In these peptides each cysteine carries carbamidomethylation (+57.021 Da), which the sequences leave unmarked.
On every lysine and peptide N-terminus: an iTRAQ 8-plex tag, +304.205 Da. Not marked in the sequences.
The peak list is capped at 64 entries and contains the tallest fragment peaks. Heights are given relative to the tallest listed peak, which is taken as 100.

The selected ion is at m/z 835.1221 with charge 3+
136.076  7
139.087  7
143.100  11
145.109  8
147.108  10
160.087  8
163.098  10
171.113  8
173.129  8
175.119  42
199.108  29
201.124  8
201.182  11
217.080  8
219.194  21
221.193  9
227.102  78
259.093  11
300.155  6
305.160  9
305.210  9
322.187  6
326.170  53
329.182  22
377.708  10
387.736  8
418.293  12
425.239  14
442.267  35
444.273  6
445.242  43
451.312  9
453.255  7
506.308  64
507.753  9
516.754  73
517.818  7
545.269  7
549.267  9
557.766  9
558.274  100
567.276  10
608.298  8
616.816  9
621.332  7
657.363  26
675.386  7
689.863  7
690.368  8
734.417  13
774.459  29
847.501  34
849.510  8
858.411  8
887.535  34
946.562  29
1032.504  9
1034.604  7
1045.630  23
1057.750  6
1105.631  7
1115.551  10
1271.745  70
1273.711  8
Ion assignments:
- 558.27: b8-H2O^2
- 227.10: int. PE
- 516.75: b7^2
- 1271.75: y11
- 506.31: y4
- 326.17: int. VPE
- 175.12: y1
- 442.27: b1
- 847.50: y7
- 946.56: y8
- 199.11: int. PE-CO
- 657.36: b4
- 1045.63: y9
- 329.18: b4^2
- 425.24: int. VPEV
- 734.42: y6
- 567.28: b8^2
- 377.71: b5^2
- 1115.55: b8-H2O
- 305.16: y2-NH3
- 507.75: b7-H2O^2
- 1032.50: b7
- 305.21: tag ion
- 616.82: b9^2
- 201.12: int. TV
- 217.08: int. DT
- 173.13: int. TV-CO
- 136.08: imm(Y)
- 621.33: y5
- 300.16: int. LDA
- 322.19: y2
ID: HTGGPYDTVPEVVILDALFR
Probability correct: 99%
PTMs: only the fixed ones
Elemental formula: C108[13C]7H179N28[15N]O33
Calculated mass: 2502.3425 Da
Mass error: +0.8 ppm
Matched intensity: 69%
Cleavages seen: 14 of 19
Protein's organism: Microcystis aeruginosa
Specificity: one end was not made by the enzyme
Order not shown by the fragments: T2-G4, Y6-D7, P10-E11, A17-L18

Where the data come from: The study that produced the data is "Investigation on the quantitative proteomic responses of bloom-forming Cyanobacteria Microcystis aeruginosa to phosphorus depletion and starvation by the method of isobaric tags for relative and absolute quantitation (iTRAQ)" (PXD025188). Biological source: Microcystis aeruginosa. Conditions of this sample: strain: FACHB-905; material: cells; medium: BG-11 with varied phosphorus; time: 7 days; mixed conditions: phosphorus 5.4 mg/L (2 replicates), 0.054 mg/L (3 replicates), 0 mg/L (3 replicates); fraction: SCX fraction 9. Digestion was done with trypsin. Setup: Q Exactive HF, HCD.